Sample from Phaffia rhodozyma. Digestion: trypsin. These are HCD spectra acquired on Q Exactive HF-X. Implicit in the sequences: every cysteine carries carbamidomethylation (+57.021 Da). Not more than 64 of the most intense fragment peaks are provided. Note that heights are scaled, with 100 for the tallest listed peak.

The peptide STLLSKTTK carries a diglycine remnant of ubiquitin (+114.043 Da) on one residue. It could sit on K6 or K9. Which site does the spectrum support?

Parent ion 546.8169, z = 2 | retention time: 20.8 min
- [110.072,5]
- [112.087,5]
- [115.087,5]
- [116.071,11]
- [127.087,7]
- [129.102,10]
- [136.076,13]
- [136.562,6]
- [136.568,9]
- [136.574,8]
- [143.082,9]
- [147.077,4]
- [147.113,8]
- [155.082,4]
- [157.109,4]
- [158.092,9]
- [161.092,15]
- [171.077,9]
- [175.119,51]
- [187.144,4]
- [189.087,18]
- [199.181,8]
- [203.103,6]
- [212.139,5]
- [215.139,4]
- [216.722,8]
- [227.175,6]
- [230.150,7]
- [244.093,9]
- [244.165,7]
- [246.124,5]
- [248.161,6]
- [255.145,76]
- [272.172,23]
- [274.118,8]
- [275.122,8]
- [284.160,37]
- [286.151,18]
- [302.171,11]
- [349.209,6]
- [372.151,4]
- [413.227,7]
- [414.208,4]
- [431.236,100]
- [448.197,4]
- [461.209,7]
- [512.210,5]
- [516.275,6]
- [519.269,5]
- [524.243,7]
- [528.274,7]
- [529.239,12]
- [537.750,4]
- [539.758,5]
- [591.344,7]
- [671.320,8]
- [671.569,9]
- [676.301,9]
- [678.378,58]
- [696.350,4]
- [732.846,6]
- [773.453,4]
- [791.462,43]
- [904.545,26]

A fit to y1 at 147.113, y2 at 248.161 and y3 at 349.209 is obtained with K6 and not with K9. K6 is the site: STLLSK[GG]TTK.

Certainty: 99%
Assignments: y1-H2O at 129.102; y1 at 147.113; a2 at 161.092; b2-H2O at 171.077; b2 at 189.087; y2-H2O at 230.150; y2 at 248.161; b3-H2O at 284.160; b3 at 302.171; y3 at 349.209; y4 at 591.344; y5 at 678.378; y6-H2O at 773.453; y6 at 791.462; y7 at 904.545